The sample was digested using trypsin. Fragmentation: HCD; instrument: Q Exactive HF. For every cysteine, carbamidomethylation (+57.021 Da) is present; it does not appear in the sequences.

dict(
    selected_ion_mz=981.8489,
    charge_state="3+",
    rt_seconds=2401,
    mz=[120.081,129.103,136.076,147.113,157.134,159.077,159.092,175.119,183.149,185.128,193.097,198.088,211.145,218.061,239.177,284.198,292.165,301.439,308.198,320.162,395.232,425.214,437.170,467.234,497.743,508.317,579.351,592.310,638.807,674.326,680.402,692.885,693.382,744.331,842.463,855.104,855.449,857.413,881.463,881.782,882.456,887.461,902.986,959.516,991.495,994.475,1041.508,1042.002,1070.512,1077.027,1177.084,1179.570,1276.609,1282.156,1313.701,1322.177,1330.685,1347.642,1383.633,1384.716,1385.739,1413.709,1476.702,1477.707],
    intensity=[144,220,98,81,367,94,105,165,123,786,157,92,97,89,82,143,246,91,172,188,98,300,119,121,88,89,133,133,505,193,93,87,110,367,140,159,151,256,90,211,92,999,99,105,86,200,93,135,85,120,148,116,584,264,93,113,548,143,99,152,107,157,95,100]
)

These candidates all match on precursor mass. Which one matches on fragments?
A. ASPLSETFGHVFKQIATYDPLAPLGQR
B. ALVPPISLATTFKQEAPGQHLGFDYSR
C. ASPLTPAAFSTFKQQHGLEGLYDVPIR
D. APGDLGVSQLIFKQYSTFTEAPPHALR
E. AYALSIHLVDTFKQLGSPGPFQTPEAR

Best fit: B
Count of matched b and y ions: 2 for A, 19 for B, 2 for C, 1 for D and 1 for E.

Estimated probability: 0.99
Assignments:
120.081	Imm-F
136.076	Imm-Y
157.134	a2
175.119	y1
183.149	int PI-CO
185.128	b2
211.145	int PI
284.198	b3
308.198	int PPI
395.232	int PPIS
425.214	y3
497.743	y8++
508.317	int PPISL
579.351	int PPISLA
638.807	y11++
674.326	y12++
744.331	y6
857.413	y7
887.461	y24+++
902.986	b18-NH3++
994.475	y8
1041.508	y18++
1042.002	y18++ M+1
1077.027	y19++
1177.084	y21++
1179.570	y10
1276.609	y11
1282.156	y23++
1322.177	y24-NH3++
1330.685	y24++
1347.642	y12
1476.702	y13
1477.707	y13 M+1